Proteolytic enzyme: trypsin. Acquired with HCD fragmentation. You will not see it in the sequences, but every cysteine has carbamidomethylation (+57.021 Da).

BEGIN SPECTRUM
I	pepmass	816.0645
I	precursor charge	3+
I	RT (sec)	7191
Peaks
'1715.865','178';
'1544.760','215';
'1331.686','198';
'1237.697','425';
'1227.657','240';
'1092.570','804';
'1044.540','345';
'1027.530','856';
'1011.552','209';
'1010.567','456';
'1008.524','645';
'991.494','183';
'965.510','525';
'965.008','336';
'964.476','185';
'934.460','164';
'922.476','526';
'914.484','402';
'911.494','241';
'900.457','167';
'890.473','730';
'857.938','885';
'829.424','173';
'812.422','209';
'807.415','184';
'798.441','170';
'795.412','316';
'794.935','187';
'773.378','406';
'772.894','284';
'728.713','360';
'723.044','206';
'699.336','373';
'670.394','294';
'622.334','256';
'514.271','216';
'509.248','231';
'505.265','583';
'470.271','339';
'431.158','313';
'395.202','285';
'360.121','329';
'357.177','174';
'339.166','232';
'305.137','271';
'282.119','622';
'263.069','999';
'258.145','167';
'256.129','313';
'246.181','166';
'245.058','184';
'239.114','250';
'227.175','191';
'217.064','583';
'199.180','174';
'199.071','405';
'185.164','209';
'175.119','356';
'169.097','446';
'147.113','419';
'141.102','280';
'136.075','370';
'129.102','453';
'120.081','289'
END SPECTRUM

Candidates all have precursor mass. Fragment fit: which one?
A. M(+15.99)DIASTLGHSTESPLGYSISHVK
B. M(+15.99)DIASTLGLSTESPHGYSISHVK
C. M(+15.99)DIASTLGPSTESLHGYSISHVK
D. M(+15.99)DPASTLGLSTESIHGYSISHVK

D
Matched b and y ion counts: 7 for A, 9 for B, 12 for C and 19 for D.

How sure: firm
Peaks accounted for: y1 at 147.113 | y2 at 246.181 | y4 at 470.271 | y6 at 670.394 | y8 at 890.473 | y9 at 1027.530 | y9^2 at 514.271 | y11 at 1227.657 | y14 at 1544.760 | y14^2 at 772.894 | y15^2 at 829.424 | y16^2 at 857.938 | y17^2 at 914.484 | y18^2 at 965.008 | y19^2 at 1008.524 | y21^2 at 1092.570 | y21^3 at 728.713 | b2 at 263.069 | b3 at 360.121 | b4 at 431.158 | y1-H2O at 129.102 | y9-H2O^2 at 505.265 | b2-CH4SO at 199.071 | b2-H2O at 245.058 | PA-CO internal at 141.102 | PA internal at 169.097 | PAS internal at 256.129 | GLS internal at 258.145 | PAST internal at 357.177 | SIHG internal at 395.202 | immonium Y at 136.075 | y18^2 M+1 at 965.510